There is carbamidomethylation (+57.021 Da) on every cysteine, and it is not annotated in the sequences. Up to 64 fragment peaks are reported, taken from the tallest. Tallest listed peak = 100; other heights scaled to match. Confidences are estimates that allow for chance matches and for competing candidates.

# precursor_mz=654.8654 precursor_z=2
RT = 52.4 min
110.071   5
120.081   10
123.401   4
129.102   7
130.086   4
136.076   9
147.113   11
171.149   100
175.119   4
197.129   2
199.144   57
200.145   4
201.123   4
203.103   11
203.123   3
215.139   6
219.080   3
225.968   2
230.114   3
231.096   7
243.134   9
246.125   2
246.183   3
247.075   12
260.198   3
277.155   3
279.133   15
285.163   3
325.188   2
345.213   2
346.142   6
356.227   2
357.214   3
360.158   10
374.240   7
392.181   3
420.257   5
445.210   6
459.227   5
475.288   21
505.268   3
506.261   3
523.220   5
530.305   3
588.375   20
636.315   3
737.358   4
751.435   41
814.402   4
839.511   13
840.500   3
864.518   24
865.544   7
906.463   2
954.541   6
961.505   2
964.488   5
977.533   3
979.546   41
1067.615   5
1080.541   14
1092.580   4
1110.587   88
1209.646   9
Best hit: VVMDLYLTQVK
How sure: 0.99
Competing matches: none
Modifications: none | Precursor error: +0.3 ppm | Share of listed intensity explained: 76% | Bond coverage: 10 of 10 | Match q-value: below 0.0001 | Source protein: Apolipoprotein AI (F2P81_017461, A0A2U9B5W9) | Residues: 34-44 | Species: Scophthalmus maximus | Order taken from the database: none
Explained peaks:
110.071   5 ?
120.081   10 ?
123.401   4 ?
129.102   7 y1-H2O+
130.086   4 y1-NH3+
136.076   9 imm. Y
147.113   11 y1+
171.149   100 a2+
175.119   4 ?
197.129   2 internal LT-H2O
199.144   57 b2+
200.145   4 b2+ M+1
201.123   4 ?
203.103   11 ?
203.123   3 ?
215.139   6 internal LT
219.080   3 internal MD-CO
225.968   2 ?
230.114   3 internal TQ
231.096   7 ?
243.134   9 ?
246.125   2 ?
246.183   3 y2+
247.075   12 internal MD
260.198   3 ?
277.155   3 internal LY
279.133   15 ?
285.163   3 ?
325.188   2 ?
345.213   2 ?
346.142   6 internal VMD
356.227   2 y3-H2O+
357.214   3 y3-NH3+
360.158   10 internal MDL
374.240   7 y3+
392.181   3 internal DLY
420.257   5 ?
445.210   6 b4+
459.227   5 internal VMDL
475.288   21 y4+
505.268   3 internal DLYL
506.261   3 internal YLTQ
523.220   5 internal MDLY
530.305   3 ?
588.375   20 y5+
636.315   3 ?
737.358   4 ?
751.435   41 y6+
814.402   4 ?
839.511   13 ?
840.500   3 ?
864.518   24 y7+
865.544   7 ?
906.463   2 ?
954.541   6 ?
961.505   2 ?
964.488   5 ?
977.533   3 ?
979.546   41 y8+
1067.615   5 ?
1080.541   14 ?
1092.580   4 y9-H2O+
1110.587   88 y9+
1209.646   9 y10+

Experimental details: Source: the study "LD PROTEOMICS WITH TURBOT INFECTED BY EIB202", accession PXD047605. The sample material stems from Scophthalmus maximus. The sample: material: liver lipid droplets; time: 48 hours post-injection; treatment: PBS injection (control). Digested with trypsin. Precursors were fragmented using HCD; instrument: Q Exactive HF.